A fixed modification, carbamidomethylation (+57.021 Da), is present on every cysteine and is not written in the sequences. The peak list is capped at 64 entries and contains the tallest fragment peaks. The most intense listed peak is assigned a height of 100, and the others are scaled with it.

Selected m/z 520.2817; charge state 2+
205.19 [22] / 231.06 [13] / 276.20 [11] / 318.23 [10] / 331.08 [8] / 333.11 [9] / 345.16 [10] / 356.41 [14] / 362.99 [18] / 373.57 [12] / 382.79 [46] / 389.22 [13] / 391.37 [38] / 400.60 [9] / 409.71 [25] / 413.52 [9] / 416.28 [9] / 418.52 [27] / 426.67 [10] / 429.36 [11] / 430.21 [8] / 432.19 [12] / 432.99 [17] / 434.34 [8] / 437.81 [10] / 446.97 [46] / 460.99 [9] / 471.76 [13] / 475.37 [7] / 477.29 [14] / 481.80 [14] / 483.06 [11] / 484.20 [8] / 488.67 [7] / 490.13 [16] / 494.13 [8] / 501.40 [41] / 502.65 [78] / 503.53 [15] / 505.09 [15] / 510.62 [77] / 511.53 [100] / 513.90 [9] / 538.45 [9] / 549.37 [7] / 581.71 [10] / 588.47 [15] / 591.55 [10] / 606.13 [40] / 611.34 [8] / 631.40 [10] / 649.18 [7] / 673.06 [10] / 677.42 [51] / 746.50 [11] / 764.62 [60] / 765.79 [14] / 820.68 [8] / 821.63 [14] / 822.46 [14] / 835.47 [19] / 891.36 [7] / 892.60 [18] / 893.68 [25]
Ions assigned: [(511.53, "p-H2O++"), (764.62, "y7"), (677.42, "y6"), (382.79, "y7++"), (446.97, "y9++"), (501.40, "y4-H2O"), (606.13, "y5"), (391.37, "y3"), (418.52, "y8++"), (893.68, "b9"), (205.19, "b2"), (835.47, "y8"), (892.60, "y9"), (588.47, "y5-H2O"), (765.79, "y7 isotope"), (746.50, "b8"), (276.20, "b3"), (345.16, "b4-H2O"), (631.40, "b7-H2O"), (416.28, "b5-H2O"), (434.34, "b5"), (649.18, "b7")]
Best hit: FGASASKPFK (secure, 99%)
Modifications: none
Formula: C49H74N12O13
Mass error: -0.9 ppm
Cleavages seen: 8 of 9
Measured neutral mass: 1038.549 Da

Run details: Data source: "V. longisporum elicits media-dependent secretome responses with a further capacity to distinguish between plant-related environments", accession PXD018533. Taxon: Verticillium longisporum. Proteins were cut into peptides with trypsin. Instrument: LTQ Orbitrap Velos, CID. Low-resolution MS/MS; allow 0.5 m/z on fragment masses.